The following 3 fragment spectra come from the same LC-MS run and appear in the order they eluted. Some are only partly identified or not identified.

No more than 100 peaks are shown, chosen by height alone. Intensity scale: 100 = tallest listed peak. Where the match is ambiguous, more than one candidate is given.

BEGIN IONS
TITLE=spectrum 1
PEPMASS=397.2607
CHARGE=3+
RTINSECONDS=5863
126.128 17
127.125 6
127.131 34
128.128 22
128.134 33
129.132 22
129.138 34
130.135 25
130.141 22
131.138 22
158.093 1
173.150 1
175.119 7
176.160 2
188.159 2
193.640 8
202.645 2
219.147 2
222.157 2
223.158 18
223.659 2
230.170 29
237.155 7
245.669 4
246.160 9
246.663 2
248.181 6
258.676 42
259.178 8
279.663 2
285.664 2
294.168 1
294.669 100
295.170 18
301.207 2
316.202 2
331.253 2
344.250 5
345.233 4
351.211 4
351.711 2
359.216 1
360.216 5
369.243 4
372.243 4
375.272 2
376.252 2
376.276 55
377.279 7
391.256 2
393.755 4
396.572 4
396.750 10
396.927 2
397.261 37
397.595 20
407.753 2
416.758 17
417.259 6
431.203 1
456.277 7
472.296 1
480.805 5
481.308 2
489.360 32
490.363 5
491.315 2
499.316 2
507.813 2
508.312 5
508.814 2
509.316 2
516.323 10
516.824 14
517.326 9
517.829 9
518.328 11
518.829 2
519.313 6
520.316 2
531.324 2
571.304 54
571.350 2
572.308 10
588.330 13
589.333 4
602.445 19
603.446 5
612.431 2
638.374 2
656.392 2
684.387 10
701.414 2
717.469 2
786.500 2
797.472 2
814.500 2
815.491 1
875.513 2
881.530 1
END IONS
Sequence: unassigned
Precursor neutral mass: 1188.760 Da

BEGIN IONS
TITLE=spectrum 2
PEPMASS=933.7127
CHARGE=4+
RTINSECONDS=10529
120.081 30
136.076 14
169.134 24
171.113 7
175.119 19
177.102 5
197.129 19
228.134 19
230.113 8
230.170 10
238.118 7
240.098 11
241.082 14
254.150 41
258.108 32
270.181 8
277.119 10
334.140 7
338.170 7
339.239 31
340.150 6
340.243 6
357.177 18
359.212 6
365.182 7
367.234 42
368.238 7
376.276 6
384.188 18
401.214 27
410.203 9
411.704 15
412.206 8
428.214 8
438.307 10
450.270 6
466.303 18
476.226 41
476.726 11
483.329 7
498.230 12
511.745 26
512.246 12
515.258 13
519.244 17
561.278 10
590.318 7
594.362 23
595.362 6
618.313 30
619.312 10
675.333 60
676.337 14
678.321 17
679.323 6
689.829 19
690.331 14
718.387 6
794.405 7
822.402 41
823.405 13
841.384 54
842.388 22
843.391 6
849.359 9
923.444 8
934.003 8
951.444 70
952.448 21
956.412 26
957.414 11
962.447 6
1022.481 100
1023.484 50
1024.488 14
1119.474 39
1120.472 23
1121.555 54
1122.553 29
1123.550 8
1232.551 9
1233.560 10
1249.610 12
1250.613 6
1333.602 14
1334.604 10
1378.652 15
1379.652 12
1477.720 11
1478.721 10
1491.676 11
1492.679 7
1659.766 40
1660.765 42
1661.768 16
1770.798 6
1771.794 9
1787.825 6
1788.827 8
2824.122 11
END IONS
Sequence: no confident match
Precursor neutral mass: 3730.822 Da

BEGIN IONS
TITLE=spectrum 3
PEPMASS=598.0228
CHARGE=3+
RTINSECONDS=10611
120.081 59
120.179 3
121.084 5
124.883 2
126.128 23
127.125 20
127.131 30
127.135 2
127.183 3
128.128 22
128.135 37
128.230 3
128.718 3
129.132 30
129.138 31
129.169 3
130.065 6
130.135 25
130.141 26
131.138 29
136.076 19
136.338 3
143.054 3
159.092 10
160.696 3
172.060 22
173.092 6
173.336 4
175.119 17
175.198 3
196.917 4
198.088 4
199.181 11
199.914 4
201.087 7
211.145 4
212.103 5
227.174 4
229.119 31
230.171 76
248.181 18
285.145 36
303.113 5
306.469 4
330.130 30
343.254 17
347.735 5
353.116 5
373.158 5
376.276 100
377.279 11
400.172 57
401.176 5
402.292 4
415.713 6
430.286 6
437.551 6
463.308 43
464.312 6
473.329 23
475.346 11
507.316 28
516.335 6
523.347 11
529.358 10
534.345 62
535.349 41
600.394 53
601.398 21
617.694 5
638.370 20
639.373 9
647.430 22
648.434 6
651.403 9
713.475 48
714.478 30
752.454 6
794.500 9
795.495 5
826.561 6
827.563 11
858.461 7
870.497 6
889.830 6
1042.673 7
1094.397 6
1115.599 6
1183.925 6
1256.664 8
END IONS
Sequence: no peptide assigned
Precursor neutral mass: 1791.047 Da

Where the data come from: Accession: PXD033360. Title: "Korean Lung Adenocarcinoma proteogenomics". The biological material was derived from Homo sapiens. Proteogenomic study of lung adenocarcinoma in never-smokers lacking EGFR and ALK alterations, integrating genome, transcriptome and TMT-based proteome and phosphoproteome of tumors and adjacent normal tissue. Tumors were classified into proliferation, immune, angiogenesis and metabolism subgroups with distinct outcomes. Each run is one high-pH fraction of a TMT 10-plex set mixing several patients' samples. Sample details: material: lung tissue; clinical group: never-smoker lung adenocarcinoma without EGFR or ALK alteration; extract: tryptic peptides, high-pH reversed-phase fraction, global proteome; fraction: 7. Proteins were cut into peptides with trypsin. Instrument and fragmentation method: Q Exactive, HCD.